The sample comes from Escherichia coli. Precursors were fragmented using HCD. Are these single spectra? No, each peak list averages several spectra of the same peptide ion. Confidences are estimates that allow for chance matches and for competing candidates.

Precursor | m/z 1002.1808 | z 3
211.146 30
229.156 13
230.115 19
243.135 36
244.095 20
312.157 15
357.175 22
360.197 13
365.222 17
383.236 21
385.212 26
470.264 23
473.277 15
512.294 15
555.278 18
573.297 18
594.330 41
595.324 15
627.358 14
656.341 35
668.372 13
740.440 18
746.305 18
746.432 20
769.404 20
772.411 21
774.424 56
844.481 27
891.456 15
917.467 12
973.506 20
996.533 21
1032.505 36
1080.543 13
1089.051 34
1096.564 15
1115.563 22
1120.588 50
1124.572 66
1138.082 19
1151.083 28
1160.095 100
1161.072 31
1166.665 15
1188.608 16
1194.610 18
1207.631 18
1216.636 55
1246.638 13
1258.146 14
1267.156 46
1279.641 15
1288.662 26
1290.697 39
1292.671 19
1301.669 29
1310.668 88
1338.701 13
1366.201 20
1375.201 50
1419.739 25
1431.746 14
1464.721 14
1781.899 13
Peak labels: 656.341 (y_6), 996.533 (y_9), 1166.665 (y_11), 1338.701 (y_13), 1032.505 (y_19++), 1089.051 (y_20++), 1124.572 (y_21++), 1160.095 (y_22++), 1216.636 (y_23++), 1267.156 (y_24++), 1310.668 (y_25++), 1375.201 (y_26++), 1431.746 (y_27++), 385.212 (b_4), 573.297 (b_6), 769.404 (b_15++), 1080.543 (y_20-NH3++), 1115.563 (y_21-H2O++), 1151.083 (y_22-H2O++), 1207.631 (y_23-H2O++), 1258.146 (y_24-H2O++), 1301.669 (y_25-H2O++), 1366.201 (y_26-H2O++), 555.278 (b_6-H2O), 668.372 (b_7-H2O), 1194.610 (b_24-H2O++), 243.135 (internal LE), 244.095 (internal GDA)
Sequences that fit: {"AALESTLAAITESLKEGDAVQLVGFGTFK + a potassium ion in place of a proton (+37.956 Da) (site open)": "firm"}
Source protein: DNA-binding protein HU-alpha (hupA, P0ACF0)